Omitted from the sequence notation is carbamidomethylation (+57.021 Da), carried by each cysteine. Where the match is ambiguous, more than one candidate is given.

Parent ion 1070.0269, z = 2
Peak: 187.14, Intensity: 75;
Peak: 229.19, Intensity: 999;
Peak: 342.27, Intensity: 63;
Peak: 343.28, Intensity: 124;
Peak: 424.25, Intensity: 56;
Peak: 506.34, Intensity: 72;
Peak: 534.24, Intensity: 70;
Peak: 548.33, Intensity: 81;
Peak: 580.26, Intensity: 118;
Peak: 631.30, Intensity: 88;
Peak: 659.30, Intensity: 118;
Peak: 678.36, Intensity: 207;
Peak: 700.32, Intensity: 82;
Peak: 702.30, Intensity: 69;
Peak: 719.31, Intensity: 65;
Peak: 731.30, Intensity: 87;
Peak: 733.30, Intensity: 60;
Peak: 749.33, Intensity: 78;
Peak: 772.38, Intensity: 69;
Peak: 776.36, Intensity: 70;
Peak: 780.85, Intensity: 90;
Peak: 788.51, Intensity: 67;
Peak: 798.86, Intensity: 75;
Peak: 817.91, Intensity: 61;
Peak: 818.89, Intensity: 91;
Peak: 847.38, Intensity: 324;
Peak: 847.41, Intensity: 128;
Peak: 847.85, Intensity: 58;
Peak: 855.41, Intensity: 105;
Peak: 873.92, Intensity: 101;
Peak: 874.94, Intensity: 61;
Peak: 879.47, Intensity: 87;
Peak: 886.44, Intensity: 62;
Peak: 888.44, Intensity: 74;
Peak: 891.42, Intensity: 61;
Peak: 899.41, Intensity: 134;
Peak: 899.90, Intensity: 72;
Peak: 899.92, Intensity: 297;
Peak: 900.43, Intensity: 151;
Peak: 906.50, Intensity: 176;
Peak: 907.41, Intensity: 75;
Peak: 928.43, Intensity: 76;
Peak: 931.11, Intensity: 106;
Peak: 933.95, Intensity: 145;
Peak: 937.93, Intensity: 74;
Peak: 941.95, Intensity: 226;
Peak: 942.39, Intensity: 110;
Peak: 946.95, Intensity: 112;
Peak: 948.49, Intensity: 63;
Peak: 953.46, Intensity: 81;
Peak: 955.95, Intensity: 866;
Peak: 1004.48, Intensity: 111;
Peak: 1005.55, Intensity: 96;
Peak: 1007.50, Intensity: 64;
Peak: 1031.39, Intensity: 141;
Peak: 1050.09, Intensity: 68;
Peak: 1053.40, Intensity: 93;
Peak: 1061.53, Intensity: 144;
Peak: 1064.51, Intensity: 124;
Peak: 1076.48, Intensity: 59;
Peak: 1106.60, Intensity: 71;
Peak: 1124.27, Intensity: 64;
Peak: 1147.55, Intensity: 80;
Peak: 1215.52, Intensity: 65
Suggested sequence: AEAFDDVVGETVGKTDYIPL
Confidence: fairly confident
PTMs: none
Precursor mass error: -1.3 ppm
Matched intensity: 25%
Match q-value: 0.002
Protein match: Microtubule-associated protein 4 (MAP4, P27816)
Location: 31-50
Specificity: one end was not made by the enzyme
Residues the ladder does not order: A1-V8, G9-E10, G13-Y17
Matched peaks: 847.38 (b8) | 899.41 (b17^2) | 906.50 (y8) | 946.95 (b18-H2O^2) | 955.95 (b18^2) | 1004.48 (b19^2) | 1005.55 (y9) | 1061.53 (precursor-NH3^2) | 1106.60 (y10)

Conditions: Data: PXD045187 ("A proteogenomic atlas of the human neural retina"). Taxonomy: Homo sapiens. Conditions of this sample: material: neural retina; clinical group: healthy (no visual impairment). Cleaved with chymotrypsin. Note that the instrument was timsTOF Pro 2.